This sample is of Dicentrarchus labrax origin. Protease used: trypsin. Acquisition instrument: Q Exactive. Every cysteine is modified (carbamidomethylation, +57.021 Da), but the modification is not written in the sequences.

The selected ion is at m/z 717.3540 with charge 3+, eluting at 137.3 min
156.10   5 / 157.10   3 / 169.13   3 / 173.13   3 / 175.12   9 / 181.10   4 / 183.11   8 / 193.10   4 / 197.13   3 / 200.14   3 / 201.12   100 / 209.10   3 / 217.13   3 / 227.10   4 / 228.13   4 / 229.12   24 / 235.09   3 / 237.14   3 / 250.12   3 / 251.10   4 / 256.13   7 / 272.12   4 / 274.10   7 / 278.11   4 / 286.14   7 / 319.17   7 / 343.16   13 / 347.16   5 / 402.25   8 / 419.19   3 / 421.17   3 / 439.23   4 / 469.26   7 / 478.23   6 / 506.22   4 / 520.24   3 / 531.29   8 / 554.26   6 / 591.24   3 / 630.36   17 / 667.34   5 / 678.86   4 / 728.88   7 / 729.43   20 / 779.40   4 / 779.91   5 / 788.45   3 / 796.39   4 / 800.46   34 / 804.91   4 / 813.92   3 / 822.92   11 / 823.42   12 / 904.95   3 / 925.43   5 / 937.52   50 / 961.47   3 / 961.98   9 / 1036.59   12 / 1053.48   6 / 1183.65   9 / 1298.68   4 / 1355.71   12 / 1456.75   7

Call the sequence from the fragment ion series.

The precursor appears at m/z 717.3540 with charge 3+; its neutral mass is 2149.040 Da.

The y ladder begins at 19.018 (water plus a proton) and is read from the C-terminus:
y1 175.12: +156.10 = R
y3 402.25: +227.13 = a gap (could be A + R, or L/I + N, or Q + V, in either order)
y4 531.29: +129.04 = E
y5 630.36: +99.07 = V
y6 729.43: +99.07 = V
y7 800.46: +71.03 = A
y8 937.52: +137.06 = H
y9 1036.59: +99.07 = V
y10 1183.65: +147.06 = F
y11 1298.68: +115.03 = D
y12 1355.71: +57.03 = G
y13 1456.75: +101.04 = T
Last y -> MH+ (whole peptide): 693.30 = residues not identified by this step

In the b series, reading runs from the N-terminus and begins at a proton (1.007):
b2 229.12: +228.11 = a gap (could be D + L/I, or E + V, or M + P, in either order)
b3 286.14: +57.02 = G
b4 343.16: +57.02 = G
b5 506.22: +163.06 = Y

Between the cleavages of b 506.22 and y 1456.75, by the precursor mass: 188.08 = a gap (could be S + T, in either order)

Combined: [gap 228.11]GGY[gap 188.08]TGDFVHAVVE[gap 227.13]R. These steps give only the mass of each gap.

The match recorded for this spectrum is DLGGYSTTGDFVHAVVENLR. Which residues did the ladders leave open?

228.11: DL, 228.111 by calculation
188.08: ST, 188.080 by calculation
227.13: NL, 227.127 by calculation
Calculated mass 2149.044 Da; observed 2149.040 Da.

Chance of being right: 99%
Peak assignments: 175.12 [y1], 200.14 [internal-NL-CO], 201.12 [a2], 209.10 [internal-HA], 228.13 [internal-NL], 229.12 [b2], 237.14 [internal-VH], 251.10 [internal-YS], 274.10 [internal-TGD], 278.11 [internal-GGY], 286.14 [b3], 343.16 [b4], 402.25 [y3], 419.19 [internal-GDFV], 421.17 [internal-TGDF], 469.26 [y8(2+)], 478.23 [a5], 506.22 [b5], 531.29 [y4], 630.36 [y5], 728.88 [y13(2+)], 729.43 [y6], 779.40 [y14(2+)], 779.91 [y14(2+) 13C], 800.46 [y7], 813.92 [y15-H2O(2+)], 822.92 [y15(2+)], 823.42 [y15(2+) 13C], 937.52 [y8], 961.47 [y18(2+)], 1036.59 [y9], 1183.65 [y10], 1298.68 [y11], 1355.71 [y12], 1456.75 [y13]